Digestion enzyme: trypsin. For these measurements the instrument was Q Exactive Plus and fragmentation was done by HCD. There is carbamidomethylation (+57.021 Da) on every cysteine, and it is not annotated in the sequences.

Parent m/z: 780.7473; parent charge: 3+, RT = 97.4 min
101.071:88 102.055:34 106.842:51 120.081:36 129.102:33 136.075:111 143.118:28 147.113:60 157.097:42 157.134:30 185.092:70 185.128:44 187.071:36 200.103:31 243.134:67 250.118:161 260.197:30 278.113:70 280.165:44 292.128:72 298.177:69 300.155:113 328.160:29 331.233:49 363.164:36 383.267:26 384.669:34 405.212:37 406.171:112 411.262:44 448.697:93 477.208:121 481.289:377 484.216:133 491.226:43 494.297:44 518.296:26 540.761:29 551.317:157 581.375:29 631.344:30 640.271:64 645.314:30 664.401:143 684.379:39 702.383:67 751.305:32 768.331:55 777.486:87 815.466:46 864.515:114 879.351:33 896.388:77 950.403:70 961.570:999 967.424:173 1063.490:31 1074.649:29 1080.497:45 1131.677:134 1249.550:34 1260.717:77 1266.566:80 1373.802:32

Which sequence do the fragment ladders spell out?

Precursor neutral mass is 2339.220 Da (m/z 780.7473, charge state 3+).

y series from the C-terminal end, starting value H2O + H+ (19.018):
y1 147.113: +128.095 = K
y2 260.197: +113.084 = L/I
y3 331.233: +71.036 = A
y4 494.297: +163.064 = Y
y5 551.317: +57.020 = G
y6 664.401: +113.084 = L/I
y7 777.486: +113.085 = L/I
y8 864.515: +87.029 = S
y9 961.570: +97.055 = P
y10 1074.649: +113.079 = L/I
y11 1131.677: +57.028 = G
y12 1260.717: +129.040 = E
y13 1373.802: +113.085 = L/I
Delta (MH+ - last y): 966.43 = unidentified residues

b series, read from the N-terminus, starting from a proton (1.007):
b2 278.113: +277.106 = a gap, perhaps N + Y
b3 406.171: +128.058 = Q
b4 477.208: +71.037 = A
b5 640.271: +163.063 = Y
b6 768.331: +128.060 = Q
b7 896.388: +128.057 = Q
b8 967.424: +71.036 = A
b? 1266.566: +299.142 = unidentified residues

Combined: <gap 277.106>QAYQQALEGLPSLLGYALK. These steps give only the mass of each gap. Read L as L or I.

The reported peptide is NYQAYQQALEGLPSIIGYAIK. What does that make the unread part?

277.106: NY, 277.106 by calculation
The whole peptide comes to 2339.216 Da, against 2339.220 measured.

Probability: 99%
Peak annotations: 961.570 y9 | 481.289 y9++ | 967.424 b8 | 250.118 a2 | 551.317 y5 | 664.401 y6 | 1131.677 y11 | 477.208 b4 | 864.515 y8 | 300.155 int. LEG | 406.171 b3 | 136.075 immonium Y | 101.071 immonium Q | 777.486 y7 | 1266.566 b11 | 1260.717 y12 | 896.388 b7 | 292.128 int. YQ | 950.403 b8-NH3 | 278.113 b2 | 185.092 int. PS | 298.177 int. LPS | 243.134 int. LE | 640.271 b5 | 147.113 y1 | 768.331 b6 | 331.233 y3 | 280.165 int. LPS-H2O | 411.262 int. LPSI | 185.128 int. AL | 494.297 y4 | 491.226 int. QAYQ | 157.097 int. PS-CO | 405.212 int. IGYA | 363.164 int. YQA | 187.071 int. EG | 102.055 immonium E | 1249.550 b11-NH3 | 129.102 y1-H2O | 1373.802 y13 | 751.305 b6-NH3 | 200.103 int. QA | 1063.490 b9-NH3 | 260.197 y2 | 631.344 int. PSIIGY | 157.134 int. AL-CO | 1074.649 y10 | 328.160 int. QQA